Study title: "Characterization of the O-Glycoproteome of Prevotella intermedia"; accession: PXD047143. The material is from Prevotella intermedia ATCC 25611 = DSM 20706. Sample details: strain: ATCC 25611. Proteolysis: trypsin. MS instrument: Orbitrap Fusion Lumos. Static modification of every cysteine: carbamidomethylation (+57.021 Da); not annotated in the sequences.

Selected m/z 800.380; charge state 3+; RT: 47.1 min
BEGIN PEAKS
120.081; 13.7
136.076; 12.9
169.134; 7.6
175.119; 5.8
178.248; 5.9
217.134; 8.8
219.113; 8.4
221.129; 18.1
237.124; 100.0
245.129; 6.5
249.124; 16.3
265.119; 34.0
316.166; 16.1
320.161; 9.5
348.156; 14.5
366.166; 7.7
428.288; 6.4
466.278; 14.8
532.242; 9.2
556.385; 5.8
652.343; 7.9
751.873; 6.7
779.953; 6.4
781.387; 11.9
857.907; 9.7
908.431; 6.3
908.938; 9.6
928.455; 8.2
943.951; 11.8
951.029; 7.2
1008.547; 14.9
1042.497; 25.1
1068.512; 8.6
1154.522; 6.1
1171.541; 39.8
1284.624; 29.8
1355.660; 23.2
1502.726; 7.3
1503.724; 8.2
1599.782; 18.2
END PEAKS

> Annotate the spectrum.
{"y_1 +R": 175.119, "y_3 +KY": 466.278, "y_5 +AD": 652.343, "y_6 +E": 781.387, "y_7 +F": 928.455, "y_8 +N": 1042.497, "y_9 +E": 1171.541, "y_10 +I": 1284.624, "y_11 +A": 1355.660, "y_12 +F": 1502.726, "y_12²⁺": 751.873, "y_13 +P": 1599.782, "y_14²⁺ +D": 857.907, "y_15²⁺ +T": 908.431, "y_16²⁺ +A": 943.951, "b_2 +TY": 265.119, "b_3 +T": 366.166, "y_9-NH3": 1154.522, "b_3-H2O": 348.156, "a_2": 237.124, "int(PF-CO)": 217.134, "int(FA)": 219.113, "int(TF-CO)": 221.129, "int(PF)": 245.129, "int(TF)": 249.124, "int(PFA)": 316.166, "int(TFA)": 320.161, "F immonium": 120.081, "Y immonium": 136.076, "y_15²⁺ isotope": 908.938, "y_12 isotope": 1503.724}

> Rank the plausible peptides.
TYTFATDPFAIENFEADKYR (secure)

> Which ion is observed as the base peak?
That's a_2 at m/z 237.124, in other words the first 2 residues (TY), charge 1+, minus CO.

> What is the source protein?
Leucine rich repeat protein (CTI16_01945, A0AAJ3RJJ8), residues 383 to 402 (other genes whose proteins hold it: 3).

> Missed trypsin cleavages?
Cleavage did not occur after K18; the total is 1.

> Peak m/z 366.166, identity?
m/z 366.166 corresponds to b_3, i.e. the first 3 residues (TYT), charge 1+.